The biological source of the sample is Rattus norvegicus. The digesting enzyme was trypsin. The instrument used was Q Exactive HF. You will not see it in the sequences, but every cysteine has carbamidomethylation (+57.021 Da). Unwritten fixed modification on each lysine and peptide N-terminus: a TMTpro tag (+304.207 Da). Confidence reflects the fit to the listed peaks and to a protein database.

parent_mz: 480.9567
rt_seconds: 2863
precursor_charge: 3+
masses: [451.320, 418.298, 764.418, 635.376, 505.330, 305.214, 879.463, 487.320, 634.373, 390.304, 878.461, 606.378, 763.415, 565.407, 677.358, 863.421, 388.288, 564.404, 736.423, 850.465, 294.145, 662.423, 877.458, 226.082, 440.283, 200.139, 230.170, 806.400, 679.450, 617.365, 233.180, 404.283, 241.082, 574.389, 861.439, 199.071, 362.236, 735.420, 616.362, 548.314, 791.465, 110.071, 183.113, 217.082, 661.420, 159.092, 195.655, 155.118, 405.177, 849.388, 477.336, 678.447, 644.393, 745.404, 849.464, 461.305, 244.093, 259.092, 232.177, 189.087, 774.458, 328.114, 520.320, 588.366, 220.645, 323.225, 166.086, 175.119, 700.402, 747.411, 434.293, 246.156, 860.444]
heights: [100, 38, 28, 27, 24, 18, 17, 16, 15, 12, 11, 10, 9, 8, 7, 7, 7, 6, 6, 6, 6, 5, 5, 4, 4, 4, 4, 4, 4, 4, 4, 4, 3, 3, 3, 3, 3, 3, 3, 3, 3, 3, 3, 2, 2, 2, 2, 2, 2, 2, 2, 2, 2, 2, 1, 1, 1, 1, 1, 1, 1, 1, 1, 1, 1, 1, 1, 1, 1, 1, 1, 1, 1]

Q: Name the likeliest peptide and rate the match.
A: ISEENIK, 0.99

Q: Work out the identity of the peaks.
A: 189.087 [int SE-CO] | 199.071 [int SE-H2O] | 217.082 [int SE] | 226.082 [int EN-H2O] | 241.082 [int EE-H2O] | 244.093 [int EN] | 259.092 [int EE] | 305.214 [whole tag] | 390.304 [a1+] | 418.298 [b1+] | 434.293 [y1-NH3+] | 451.320 [y1+] | 477.336 [a2+] | 487.320 [b2-H2O+] | 505.330 [b2+] | 564.404 [y2+] | 606.378 [a3+] | 616.362 [b3-H2O+] | 634.373 [b3+] | 661.420 [y3-NH3+] | 678.447 [y3+] | 735.420 [a4+] | 745.404 [b4-H2O+] | 763.415 [b4+] | 849.464 [a5+] | 877.458 [b5+]

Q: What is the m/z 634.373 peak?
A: At m/z 634.373 the ion is b3+, which denotes the first 3 residues (ISE), charge 1+.

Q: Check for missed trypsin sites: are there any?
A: No, none.

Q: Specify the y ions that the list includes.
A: y1, y2 and y3.